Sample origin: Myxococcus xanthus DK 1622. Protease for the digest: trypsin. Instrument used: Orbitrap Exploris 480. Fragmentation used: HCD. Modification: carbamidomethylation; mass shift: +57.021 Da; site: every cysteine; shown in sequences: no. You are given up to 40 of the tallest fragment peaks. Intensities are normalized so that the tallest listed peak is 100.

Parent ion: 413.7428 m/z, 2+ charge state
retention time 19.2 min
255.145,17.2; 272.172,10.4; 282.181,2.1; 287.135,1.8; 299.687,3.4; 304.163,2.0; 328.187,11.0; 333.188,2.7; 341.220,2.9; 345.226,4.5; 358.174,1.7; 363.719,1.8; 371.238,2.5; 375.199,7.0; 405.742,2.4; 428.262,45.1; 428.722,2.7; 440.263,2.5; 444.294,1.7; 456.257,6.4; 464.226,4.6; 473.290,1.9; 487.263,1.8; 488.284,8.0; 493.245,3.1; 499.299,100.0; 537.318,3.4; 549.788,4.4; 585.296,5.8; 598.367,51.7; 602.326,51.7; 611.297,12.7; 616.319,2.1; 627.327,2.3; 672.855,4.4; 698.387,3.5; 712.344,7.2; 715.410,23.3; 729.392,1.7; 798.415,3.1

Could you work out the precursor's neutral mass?
825.471 Da, i.e. (m/z − 1.00728) × 2.

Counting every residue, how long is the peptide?
It contains 8 residues.

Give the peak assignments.
272.172 [y2], 371.238 [y3], 428.262 [y4], 499.299 [y5], 598.367 [y6], 299.687 [y6^2], 328.187 [b3], 255.145 [y2-17], 341.220 [int(LVAG)]

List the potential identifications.
DLVAGVPR
Match confidence: 99%
Looks chimeric with: ITFMASR, charge 2, m/z 413.22; its peaks: 333.188 [y3], 464.226 [y4], 493.245 [b4], 611.297 [y5], 712.344 [y6]